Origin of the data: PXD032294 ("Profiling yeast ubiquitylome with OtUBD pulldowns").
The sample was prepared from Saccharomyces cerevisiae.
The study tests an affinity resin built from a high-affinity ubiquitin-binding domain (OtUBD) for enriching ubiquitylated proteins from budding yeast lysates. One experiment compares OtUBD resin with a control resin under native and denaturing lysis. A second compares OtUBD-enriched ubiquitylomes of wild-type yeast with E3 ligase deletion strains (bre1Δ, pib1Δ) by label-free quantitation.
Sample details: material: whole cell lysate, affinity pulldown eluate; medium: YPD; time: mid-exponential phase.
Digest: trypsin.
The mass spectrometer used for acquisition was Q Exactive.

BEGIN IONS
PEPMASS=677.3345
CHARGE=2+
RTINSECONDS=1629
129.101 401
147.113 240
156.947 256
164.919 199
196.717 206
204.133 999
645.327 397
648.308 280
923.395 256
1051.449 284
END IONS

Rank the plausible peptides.
RYQEAM[+15.9949]QQVGK, confident, 99%

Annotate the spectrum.
m/z 204.133: y2
m/z 129.101: y1-H2O
m/z 645.327: precursor-CH4SO++
m/z 1051.449: b8
m/z 648.308: b5
m/z 923.395: b7
m/z 147.113: y1

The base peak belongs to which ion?
That peak, m/z 204.133, is y2: the last 2 residues (GK), charge 1+.

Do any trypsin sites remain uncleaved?
1 left uncut: after R1.

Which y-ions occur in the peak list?
y1 and y2.